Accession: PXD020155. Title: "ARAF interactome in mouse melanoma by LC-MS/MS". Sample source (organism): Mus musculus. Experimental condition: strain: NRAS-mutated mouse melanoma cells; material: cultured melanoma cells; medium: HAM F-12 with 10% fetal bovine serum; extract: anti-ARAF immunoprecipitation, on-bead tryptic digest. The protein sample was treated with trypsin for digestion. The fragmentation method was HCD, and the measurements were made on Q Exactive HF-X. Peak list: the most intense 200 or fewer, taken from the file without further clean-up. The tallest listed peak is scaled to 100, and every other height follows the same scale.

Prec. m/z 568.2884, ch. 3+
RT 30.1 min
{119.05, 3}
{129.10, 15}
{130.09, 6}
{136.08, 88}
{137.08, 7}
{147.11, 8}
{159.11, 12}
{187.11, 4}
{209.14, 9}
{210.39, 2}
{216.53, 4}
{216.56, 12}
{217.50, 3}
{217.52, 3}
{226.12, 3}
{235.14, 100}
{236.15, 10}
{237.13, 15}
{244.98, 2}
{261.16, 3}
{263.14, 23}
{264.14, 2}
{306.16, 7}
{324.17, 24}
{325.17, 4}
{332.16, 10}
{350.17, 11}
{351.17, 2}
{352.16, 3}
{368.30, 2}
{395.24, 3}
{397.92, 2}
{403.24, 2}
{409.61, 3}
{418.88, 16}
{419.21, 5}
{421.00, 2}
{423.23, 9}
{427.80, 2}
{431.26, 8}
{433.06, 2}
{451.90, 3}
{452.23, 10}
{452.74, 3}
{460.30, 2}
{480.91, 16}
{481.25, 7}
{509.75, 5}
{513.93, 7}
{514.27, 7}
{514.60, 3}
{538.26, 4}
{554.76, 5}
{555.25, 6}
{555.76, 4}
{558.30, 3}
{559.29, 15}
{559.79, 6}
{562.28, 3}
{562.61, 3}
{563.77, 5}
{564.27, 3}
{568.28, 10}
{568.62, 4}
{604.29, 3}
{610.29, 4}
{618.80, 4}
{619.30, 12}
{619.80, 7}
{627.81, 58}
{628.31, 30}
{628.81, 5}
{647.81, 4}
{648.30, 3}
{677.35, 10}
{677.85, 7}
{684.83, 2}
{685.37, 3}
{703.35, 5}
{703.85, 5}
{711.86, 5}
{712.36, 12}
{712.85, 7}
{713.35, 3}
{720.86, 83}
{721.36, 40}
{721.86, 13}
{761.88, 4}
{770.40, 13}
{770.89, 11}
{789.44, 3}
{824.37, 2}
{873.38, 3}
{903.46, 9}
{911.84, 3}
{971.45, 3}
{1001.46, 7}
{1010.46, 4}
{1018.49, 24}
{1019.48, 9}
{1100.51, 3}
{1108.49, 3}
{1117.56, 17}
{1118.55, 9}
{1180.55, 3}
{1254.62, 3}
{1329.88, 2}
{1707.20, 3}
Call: YVSVHVDNSRDLGNK
Assignment confidence: 0.99
Cleavages seen: 11 of 14; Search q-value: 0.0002; Source protein: E3 ubiquitin-protein ligase MYCBP2 (Mycbp2, Q7TPH6); Residues: 3865-3879; Protein's organism: Mus musculus; Observed mass: 1701.843 Da; Order not shown by the fragments: N8-S9, R10-D11, L12-G13
Ion assignments: {"129.10": "y1-18", "130.09": "y1-17", "136.08": "immonium Y", "137.08": "immonium Y isotope", "147.11": "y1", "159.11": "internal VS-28", "187.11": "internal VS", "209.14": "internal VH-28", "235.14": "a2", "236.15": "a2 isotope", "237.13": "internal VH", "261.16": "y2", "263.14": "b2", "264.14": "b2 isotope", "306.16": "internal SVH-18", "324.17": "internal SVH", "325.17": "internal SVH isotope", "332.16": "b3-18", "350.17": "b3", "351.17": "b3 isotope", "352.16": "internal HVD", "423.23": "internal VSVH", "431.26": "y4", "451.90": "y12^3", "452.23": "y8^2", "480.91": "y13^3", "481.25": "y13^3 isotope", "509.75": "y9^2", "513.93": "y14^3", "514.27": "y14^3 isotope", "514.60": "y14^3 2nd isotope", "559.29": "y10^2", "559.79": "y10^2 isotope", "562.28": "prec-18^3", "562.61": "prec-18^3 isotope", "618.80": "y11-18^2", "619.30": "y11-17^2", "619.80": "y11-17^2 isotope", "627.81": "y11^2", "628.31": "y11^2 isotope", "628.81": "y11^2 2nd isotope", "677.35": "y12^2", "677.85": "y12^2 isotope", "684.83": "b12-17^2", "685.37": "b6", "711.86": "y13-18^2", "712.36": "y13-17^2", "712.85": "y13-17^2 isotope", "720.86": "y13^2", "721.36": "y13^2 isotope", "721.86": "y13^2 2nd isotope", "761.88": "y14-17^2", "770.40": "y14^2", "770.89": "y14^2 isotope", "903.46": "y8", "1001.46": "b9", "1018.49": "y9", "1117.56": "y10", "1254.62": "y11"}